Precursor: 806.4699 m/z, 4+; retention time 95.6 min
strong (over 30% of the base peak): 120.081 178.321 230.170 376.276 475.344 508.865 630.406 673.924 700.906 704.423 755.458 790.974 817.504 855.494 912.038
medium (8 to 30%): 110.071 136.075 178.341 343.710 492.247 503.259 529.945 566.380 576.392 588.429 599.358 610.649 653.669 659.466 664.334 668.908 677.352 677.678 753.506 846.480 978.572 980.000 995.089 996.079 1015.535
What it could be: {"(tmt)-IITM(ox)LPTSINAIEAYSGAN(deam)GILK(tmt)K(tmt)": 0.90}
Monoisotopic mass: 3221.8554 Da
Explained intensity: 51%
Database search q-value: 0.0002
Source protein: 3-hydroxyisobutyrate dehydrogenase, mitochondrial (HIBADH, P31937)
Precursor neutral mass: 3221.850 Da
Residues the ladder does not order: I1-M4, P6-A11, G17-A18, G20-K23
Fragment annotation: y(1) (376.276), y(5)++ (508.865), y(6)++ (566.380), y(8)++ (630.406), y(9)++ (673.924), y(10)++ (755.458), y(11)++ (790.974), y(12)++ (855.494), y(13)++ (912.038), b(4) (704.423), b(5) (817.504), b(5)-CH4SO (753.506), imm Y (136.075), intact tag (230.170)

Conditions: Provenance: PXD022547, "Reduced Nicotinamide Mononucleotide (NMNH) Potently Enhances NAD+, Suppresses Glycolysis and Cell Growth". The sample comes from Homo sapiens. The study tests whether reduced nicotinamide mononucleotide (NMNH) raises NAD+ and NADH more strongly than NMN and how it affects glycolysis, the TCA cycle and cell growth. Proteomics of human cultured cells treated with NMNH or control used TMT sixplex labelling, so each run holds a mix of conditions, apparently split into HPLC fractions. Digestion: trypsin. Spectra were recorded on Orbitrap Fusion Lumos using HCD fragmentation.